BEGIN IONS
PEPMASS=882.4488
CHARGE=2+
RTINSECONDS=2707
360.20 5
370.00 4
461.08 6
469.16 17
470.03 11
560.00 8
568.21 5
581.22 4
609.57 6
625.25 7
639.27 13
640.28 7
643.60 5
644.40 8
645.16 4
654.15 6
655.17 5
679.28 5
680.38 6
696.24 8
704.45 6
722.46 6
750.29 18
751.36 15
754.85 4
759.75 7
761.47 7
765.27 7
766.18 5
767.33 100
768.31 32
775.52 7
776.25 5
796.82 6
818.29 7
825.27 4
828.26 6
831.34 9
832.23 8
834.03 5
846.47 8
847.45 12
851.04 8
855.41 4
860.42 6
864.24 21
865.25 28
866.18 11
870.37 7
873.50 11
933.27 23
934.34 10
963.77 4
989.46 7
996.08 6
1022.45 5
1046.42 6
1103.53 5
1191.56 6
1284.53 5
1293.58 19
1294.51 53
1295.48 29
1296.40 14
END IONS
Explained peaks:
y4+	360.20
y5+ +T	461.08
y6+ +V	560.00
y11+	933.27
b8+	831.34
b10+ +GT	989.46
b9-H2O+	870.37
precursor-H2O++	873.50
y11+ 13C	934.34
Peptide candidates: {"VDM[Oxidation]LVSGIGTGGTVTGAGR": "probable, 90%"}
Modified residues: oxidation on M3
Precursor mass error: -3.0 ppm
Explained intensity: 12%
Bond coverage: 5 of 18
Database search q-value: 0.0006

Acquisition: Cleaved with trypsin. The method of fragmentation was CID. Expect fragment mass errors of up to 0.5 m/z.